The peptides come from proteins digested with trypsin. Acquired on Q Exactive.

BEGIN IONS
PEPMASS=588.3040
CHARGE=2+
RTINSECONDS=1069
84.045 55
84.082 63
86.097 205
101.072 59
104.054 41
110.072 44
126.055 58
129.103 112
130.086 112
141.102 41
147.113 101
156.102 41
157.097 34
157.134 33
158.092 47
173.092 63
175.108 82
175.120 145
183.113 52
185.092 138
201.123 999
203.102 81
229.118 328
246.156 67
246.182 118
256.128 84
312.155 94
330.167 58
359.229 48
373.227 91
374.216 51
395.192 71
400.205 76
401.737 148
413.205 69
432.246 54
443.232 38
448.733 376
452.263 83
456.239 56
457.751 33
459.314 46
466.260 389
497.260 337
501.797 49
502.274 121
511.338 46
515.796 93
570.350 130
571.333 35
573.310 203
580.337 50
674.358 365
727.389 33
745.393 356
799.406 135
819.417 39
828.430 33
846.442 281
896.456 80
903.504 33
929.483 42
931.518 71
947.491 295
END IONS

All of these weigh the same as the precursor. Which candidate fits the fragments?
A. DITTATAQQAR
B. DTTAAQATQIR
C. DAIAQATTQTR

A

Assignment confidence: firm
Identified fragments: 84.045: immonium Q-NH3, 86.097: immonium L/I, 101.072: immonium Q, 158.092: y1-NH3, 173.092: internal TA, 175.108: internal TT-CO, 175.120: y1, 185.092: internal TT-H2O, 201.123: a2, 203.102: internal TT, 229.118: b2, 246.156: y2, 312.155: b3-H2O, 330.167: b3, 374.216: y3, 413.205: b4-H2O, 502.274: y4, 573.310: y5, 674.358: y6, 727.389: y7-H2O, 745.393: y7, 828.430: y8-H2O, 846.442: y8, 929.483: y9-H2O, 947.491: y9